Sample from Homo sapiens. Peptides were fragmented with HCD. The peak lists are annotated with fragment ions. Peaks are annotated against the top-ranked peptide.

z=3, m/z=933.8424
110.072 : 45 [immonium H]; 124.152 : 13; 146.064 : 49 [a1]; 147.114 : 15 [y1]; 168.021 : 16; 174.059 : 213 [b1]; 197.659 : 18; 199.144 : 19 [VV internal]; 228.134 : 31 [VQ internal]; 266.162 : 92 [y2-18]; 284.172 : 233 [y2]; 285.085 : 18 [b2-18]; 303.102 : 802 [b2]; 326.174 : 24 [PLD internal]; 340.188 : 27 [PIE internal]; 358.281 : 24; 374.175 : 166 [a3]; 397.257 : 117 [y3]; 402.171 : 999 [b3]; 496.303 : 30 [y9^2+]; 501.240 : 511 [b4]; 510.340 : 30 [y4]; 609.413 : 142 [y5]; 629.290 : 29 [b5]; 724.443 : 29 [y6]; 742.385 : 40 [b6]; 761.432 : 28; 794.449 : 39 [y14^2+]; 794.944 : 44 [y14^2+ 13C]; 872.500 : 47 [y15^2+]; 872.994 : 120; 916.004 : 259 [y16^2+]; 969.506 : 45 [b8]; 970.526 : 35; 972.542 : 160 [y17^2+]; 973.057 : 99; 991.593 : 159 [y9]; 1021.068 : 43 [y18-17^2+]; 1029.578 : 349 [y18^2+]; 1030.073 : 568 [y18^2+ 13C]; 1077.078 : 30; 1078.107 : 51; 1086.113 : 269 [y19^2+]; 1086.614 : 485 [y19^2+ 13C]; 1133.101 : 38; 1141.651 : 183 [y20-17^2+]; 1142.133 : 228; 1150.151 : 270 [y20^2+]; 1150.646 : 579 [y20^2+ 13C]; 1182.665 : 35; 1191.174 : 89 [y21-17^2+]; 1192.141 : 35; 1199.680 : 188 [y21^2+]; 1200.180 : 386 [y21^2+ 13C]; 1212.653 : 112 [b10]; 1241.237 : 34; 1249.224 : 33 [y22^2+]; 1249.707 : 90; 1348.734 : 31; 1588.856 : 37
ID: [Acetyl]-MEVVQLNLSRPIEEQGPLDVIIHK
Est. probability: 99%
Elemental formula: C124H207N33O38S
Mass error: +1.9 ppm
Protein's organism: Homo sapiens